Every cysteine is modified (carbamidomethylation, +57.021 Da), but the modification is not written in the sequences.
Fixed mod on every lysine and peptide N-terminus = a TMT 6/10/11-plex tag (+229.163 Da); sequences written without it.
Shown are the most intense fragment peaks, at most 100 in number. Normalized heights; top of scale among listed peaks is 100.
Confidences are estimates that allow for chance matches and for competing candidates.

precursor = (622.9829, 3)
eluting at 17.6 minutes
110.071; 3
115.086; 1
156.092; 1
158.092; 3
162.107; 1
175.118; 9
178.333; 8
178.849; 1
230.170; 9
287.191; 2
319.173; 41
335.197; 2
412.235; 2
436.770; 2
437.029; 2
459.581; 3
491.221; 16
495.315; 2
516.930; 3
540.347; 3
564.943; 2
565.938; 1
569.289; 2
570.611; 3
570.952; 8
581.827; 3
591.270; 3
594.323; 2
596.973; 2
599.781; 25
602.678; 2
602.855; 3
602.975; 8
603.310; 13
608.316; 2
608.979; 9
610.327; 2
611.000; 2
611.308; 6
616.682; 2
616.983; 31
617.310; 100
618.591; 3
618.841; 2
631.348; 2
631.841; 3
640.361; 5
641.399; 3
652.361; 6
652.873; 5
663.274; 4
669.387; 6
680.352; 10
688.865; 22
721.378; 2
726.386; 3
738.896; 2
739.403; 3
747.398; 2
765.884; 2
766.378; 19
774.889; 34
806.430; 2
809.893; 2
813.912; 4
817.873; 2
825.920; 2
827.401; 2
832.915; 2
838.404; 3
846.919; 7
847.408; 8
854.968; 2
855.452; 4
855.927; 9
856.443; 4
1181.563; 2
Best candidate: GPREPGPAGRGDGDSGR
Posterior probability: 99%
PTMs: only the fixed ones; Precursor error: -1.4 ppm; Cleavages seen: 9 of 16; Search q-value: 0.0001; Organism: Homo sapiens; Observed mass: 1865.927 Da; Order taken from the database: P2-R3, P5-G6, P7-R10, G13-D14, S15-G16
Peak assignments: 158.092 -> y1-NH3, 175.118 -> y1, 230.170 -> tag ion, 287.191 -> b1, 319.173 -> y3, 335.197 -> b4++, 412.235 -> b6++, 491.221 -> y5, 540.347 -> b3, 591.270 -> y13-NH3++, 594.323 -> b10-NH3++, 599.781 -> y13++, 616.983 -> parent-H2O+++, 617.310 -> parent-NH3+++, 631.348 -> b11++, 652.361 -> b4-NH3, 663.274 -> y7, 669.387 -> b4, 680.352 -> b12-NH3++, 688.865 -> b12++, 765.884 -> b14-H2O++, 766.378 -> b14-NH3++, 774.889 -> b14++, 806.430 -> b6-NH3, 809.893 -> b15-NH3++, 838.404 -> b16-NH3++, 846.919 -> b16++

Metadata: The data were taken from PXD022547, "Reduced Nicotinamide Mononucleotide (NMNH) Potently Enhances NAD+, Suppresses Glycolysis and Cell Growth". The material is from Homo sapiens. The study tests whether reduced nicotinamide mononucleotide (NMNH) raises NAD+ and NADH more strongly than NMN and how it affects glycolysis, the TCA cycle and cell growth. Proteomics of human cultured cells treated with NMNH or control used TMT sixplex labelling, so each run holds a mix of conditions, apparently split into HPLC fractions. Sample conditions: material: cultured cells. Digested with trypsin. Spectra were acquired by HCD fragmentation; the instrument was Orbitrap Fusion Lumos.